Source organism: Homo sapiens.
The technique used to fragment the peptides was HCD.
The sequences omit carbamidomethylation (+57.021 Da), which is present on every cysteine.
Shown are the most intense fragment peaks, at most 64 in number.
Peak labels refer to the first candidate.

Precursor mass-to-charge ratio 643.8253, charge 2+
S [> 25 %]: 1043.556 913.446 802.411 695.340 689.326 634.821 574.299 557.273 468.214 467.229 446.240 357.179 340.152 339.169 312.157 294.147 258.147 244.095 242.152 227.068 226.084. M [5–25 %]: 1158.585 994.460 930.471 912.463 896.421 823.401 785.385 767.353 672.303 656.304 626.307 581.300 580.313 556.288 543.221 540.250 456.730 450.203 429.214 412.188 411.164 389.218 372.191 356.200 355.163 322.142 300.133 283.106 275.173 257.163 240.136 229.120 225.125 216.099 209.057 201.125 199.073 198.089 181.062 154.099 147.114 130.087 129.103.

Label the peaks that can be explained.
147.114 -> y1; 275.173 -> y2; 389.218 -> y3; 446.240 -> y4; 574.299 -> y5; 689.326 -> y6; 802.411 -> y7; 930.471 -> y8; 1043.556 -> y9; 1158.585 -> y10; 244.095 -> b2; 357.179 -> b3; 129.103 -> y1-H2O; 130.087 -> y1-NH3; 257.163 -> y2-H2O; 258.147 -> y2-NH3; 372.191 -> y3-NH3; 429.214 -> y4-NH3; 557.273 -> y5-NH3; 672.303 -> y6-NH3; 785.385 -> y7-NH3; 912.463 -> y8-H2O; 913.446 -> y8-NH3; 456.730 -> y8-H2O^2; 226.084 -> b2-H2O; 227.068 -> b2-NH3; 339.169 -> b3-H2O; 340.152 -> b3-NH3; 467.229 -> b4-H2O; 468.214 -> b4-NH3; 580.313 -> b5-H2O; 581.300 -> b5-NH3; 695.340 -> b6-H2O; 823.401 -> b7-H2O; 994.460 -> b9-H2O; 216.099 -> a2; 634.821 -> parent-H2O^2; 201.125 -> internal-DL-CO; 229.120 -> internal-DL; 242.152 -> internal-LQ; 300.133 -> internal-QGN

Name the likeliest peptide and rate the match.
#1 QDLQLDQGNQK (confidence 99%)

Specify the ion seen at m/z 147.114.
m/z: 147.114 | Ion: y1 | Description: the last residue (K), charge 1+

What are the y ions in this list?
y1, y2, y3, y4, y5, y6, y7, y8, y9 and y10.